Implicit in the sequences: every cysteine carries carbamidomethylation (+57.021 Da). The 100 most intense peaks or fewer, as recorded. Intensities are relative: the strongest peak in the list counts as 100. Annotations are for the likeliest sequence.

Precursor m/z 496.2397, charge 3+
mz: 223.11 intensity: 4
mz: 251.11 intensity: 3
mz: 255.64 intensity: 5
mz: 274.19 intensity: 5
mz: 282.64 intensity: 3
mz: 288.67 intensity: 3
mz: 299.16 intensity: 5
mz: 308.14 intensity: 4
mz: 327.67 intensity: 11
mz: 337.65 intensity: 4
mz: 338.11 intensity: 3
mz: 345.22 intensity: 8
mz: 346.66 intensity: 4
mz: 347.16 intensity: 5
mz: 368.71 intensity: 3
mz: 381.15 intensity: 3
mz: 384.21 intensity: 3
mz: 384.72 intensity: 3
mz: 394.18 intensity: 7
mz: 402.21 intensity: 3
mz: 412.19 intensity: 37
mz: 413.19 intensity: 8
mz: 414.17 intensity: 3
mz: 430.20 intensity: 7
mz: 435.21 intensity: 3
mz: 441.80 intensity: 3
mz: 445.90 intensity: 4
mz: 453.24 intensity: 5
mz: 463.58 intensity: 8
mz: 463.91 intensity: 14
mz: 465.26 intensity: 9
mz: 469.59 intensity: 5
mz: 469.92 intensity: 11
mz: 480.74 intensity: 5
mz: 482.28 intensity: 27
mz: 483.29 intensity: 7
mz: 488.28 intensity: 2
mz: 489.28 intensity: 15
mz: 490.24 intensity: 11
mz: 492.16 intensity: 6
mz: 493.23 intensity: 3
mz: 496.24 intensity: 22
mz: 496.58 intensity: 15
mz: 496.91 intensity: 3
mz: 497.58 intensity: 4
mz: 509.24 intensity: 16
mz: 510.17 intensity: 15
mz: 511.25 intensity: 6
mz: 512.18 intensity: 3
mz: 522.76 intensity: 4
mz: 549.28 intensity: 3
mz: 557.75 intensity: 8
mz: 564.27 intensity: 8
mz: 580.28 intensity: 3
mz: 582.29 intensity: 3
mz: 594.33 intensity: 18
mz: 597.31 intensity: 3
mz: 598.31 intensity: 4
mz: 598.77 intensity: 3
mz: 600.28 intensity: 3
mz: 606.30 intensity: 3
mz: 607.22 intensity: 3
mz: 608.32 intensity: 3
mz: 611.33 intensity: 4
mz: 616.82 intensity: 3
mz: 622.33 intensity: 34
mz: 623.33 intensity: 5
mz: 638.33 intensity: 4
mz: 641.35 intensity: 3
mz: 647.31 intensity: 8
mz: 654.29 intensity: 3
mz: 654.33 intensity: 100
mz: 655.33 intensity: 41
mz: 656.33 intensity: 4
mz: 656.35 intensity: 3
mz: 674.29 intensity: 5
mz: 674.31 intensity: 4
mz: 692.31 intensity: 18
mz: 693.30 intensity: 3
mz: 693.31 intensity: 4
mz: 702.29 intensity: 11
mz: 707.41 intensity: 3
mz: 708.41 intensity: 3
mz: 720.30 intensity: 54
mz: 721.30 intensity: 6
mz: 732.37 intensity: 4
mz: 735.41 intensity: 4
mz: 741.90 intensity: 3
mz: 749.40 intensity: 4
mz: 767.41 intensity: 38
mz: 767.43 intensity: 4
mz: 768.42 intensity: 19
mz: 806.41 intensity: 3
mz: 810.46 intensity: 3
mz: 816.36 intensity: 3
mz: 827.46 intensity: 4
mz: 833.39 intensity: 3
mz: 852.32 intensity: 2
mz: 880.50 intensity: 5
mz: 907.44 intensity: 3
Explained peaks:
* 274.19 = y2
* 299.16 = y5²⁺
* 327.67 = y6²⁺
* 345.22 = y3
* 381.15 = int. GDHA
* 384.21 = y7²⁺
* 412.19 = b4-H3PO4
* 413.19 = b4-H3PO4 isotope
* 463.58 = precursor-H3PO4³⁺
* 465.26 = y4-NH3
* 482.28 = y4
* 483.29 = y4 isotope
* 489.28 = y9²⁺
* 490.24 = precursor-H2O³⁺
* 492.16 = b4-H2O
* 496.24 = precursor³⁺
* 496.58 = precursor³⁺ isotope
* 496.91 = precursor³⁺ 2nd isotope
* 509.24 = b5-H3PO4
* 510.17 = b4
* 522.76 = b10-H3PO4²⁺
* 564.27 = y10-NH3²⁺
* 580.28 = y5-NH3
* 597.31 = y5
* 607.22 = b5
* 622.33 = b6-H3PO4
* 623.33 = b6-H3PO4 isotope
* 654.33 = y6
* 655.33 = y6 isotope
* 656.33 = y6 2nd isotope
* 692.31 = a6
* 693.31 = a6 isotope
* 702.29 = b6-H2O
* 720.30 = b6
* 735.41 = b7-H3PO4
* 749.40 = y7-H2O
* 767.41 = y7
* 768.42 = y7 isotope
* 816.36 = b7-NH3
* 833.39 = b7
* 880.50 = y8
* 907.44 = b9-H3PO4
Top hit: ERGS[Phospho]PLLGDHAVR
Confidence in the match: almost certain
Alternative assignments: nothing close
PTMs: phosphorylation on S4; Formula: C59H100N21O22P; Calculated monoisotopic mass: 1485.7089 Da; Explained intensity: 71%; Bond coverage: 8 of 12; From protein: Protein FAM117A (FAM117A, Q9C073); Location: 175-187; Taxon: Homo sapiens; Observed mass: 1485.697 Da; Residues the ladder does not order: E1-S4, V12-R13

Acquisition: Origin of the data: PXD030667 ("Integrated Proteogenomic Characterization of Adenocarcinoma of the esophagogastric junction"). The sample derives from Homo sapiens. The peptides come from proteins digested with trypsin. These spectra were measured on autoflex.